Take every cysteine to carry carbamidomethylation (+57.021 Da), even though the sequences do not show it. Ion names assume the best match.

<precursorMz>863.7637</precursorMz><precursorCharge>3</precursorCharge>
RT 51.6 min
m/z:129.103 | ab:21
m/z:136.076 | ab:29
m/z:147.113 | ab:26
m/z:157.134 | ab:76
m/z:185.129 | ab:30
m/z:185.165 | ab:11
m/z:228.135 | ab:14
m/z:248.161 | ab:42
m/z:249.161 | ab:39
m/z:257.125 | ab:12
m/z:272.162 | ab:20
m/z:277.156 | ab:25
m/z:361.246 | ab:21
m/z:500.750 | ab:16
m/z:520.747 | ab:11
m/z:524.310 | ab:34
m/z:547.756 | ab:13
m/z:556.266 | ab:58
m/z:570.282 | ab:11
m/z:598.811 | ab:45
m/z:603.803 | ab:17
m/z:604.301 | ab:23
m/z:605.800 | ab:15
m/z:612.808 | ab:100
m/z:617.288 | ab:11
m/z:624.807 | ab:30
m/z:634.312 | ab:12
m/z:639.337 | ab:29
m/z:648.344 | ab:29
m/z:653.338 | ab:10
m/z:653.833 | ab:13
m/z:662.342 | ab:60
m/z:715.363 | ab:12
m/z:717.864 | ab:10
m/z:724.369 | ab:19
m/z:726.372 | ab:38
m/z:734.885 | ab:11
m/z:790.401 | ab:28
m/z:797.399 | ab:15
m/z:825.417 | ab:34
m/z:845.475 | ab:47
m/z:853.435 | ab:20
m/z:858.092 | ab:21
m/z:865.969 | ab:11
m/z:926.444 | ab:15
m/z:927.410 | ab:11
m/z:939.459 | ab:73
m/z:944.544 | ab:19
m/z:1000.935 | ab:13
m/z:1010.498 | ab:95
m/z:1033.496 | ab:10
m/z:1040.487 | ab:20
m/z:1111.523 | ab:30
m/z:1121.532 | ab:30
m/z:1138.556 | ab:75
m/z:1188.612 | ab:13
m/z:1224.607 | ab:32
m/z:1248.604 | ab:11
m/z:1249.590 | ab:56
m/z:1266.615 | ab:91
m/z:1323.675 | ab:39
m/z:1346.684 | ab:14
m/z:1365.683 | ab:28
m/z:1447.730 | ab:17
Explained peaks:
m/z 147.113: y1+
m/z 248.161: y2+
m/z 361.246: y3+
m/z 524.310: y4+
m/z 639.337: y5+
m/z 825.417: y6+
m/z 939.459: y7+
m/z 1010.498: y8+
m/z 1138.556: y9+
m/z 1266.615: y10+
m/z 1365.683: y11+
m/z 185.129: b2+
m/z 272.162: b3+
m/z 797.399: b7+
m/z 926.444: b8+
m/z 1111.523: b10+
m/z 556.266: b10++
m/z 1224.607: b11+
m/z 612.808: b11++
m/z 1323.675: b12+
m/z 662.342: b12++
m/z 726.372: b13++
m/z 790.401: b14++
m/z 1033.496: b18++
m/z 129.103: y1-H2O+
m/z 1121.532: y9-NH3+
m/z 1248.604: y10-H2O+
m/z 1249.590: y10-NH3+
m/z 624.807: y10-H2O++
m/z 547.756: b10-NH3++
m/z 603.803: b11-H2O++
m/z 604.301: b11-NH3++
m/z 653.338: b12-H2O++
m/z 653.833: b12-NH3++
m/z 717.864: b13-NH3++
m/z 157.134: a2+
m/z 858.092: p-NH3+++
m/z 228.135: int. VQ
m/z 257.125: int. QQ
m/z 136.076: immonium Y
Best candidate: ALSMKHEEGQLVQQANWDYLTK
How sure: 0.99
Other candidates: nothing close
Modified residues: none; Theoretical neutral mass: 2588.2693 Da; Precursor mass error: -0.0 ppm; Intensity explained: 76%; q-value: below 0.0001; Residues whose order the peaks leave open: A1-L2, M4-E7, G9-Q10
Likely interfering peptide: IYTGTDEVGSELGAAIK, charge 2, m/z 862.44; its peaks: b2+ 277.156, y9+ 845.475, y10+ 944.544, y12+ 1188.612, y14+ 1346.684, y15+ 1447.730

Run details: Proteins were subjected to digestion with trypsin. Fragment spectra were generated by HCD and measured on Orbitrap Fusion Lumos.